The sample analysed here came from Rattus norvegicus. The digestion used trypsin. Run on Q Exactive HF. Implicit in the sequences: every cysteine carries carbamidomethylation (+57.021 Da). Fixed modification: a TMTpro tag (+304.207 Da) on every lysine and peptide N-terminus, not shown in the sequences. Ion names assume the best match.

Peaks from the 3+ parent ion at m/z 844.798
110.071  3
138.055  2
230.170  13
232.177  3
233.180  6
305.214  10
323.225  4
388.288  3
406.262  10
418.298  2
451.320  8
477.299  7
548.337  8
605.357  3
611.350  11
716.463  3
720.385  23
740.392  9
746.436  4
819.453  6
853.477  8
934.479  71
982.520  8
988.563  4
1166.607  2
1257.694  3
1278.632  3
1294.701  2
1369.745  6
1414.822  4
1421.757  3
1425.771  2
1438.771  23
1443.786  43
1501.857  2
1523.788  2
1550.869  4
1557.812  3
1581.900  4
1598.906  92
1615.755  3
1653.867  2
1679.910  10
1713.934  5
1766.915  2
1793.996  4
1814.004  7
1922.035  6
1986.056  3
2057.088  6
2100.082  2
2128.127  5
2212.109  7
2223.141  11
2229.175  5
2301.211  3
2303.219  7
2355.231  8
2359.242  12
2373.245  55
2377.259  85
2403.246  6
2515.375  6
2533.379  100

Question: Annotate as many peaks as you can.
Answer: 451.320 = y1 +K | 611.350 = y2 +C | 740.392 = y3 +E | 853.477 = y4 +L | 982.520 = y5 +E | 1414.822 = y6 +K | 1501.857 = y7 +S | 1598.906 = y8 +P | 1713.934 = y9 +D | 406.262 = b1 +T | 477.299 = b2 +A | 548.337 = b3 +A | 605.357 = b4 +G | 720.385 = b5 +D | 819.453 = b6 +V | 934.479 = b7 +D | 1550.869 = b10 +PSK | 1679.910 = b11 +E | 1922.035 = b13 +LE | 746.436 = internal-PSKE | 988.563 = internal-PSKELE | 305.214 = cleaved tag

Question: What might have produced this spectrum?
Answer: TAAGDVDPSKELECK
Confidence in the match: 99%
Runners-up: none close

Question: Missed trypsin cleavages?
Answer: 1, located after K10.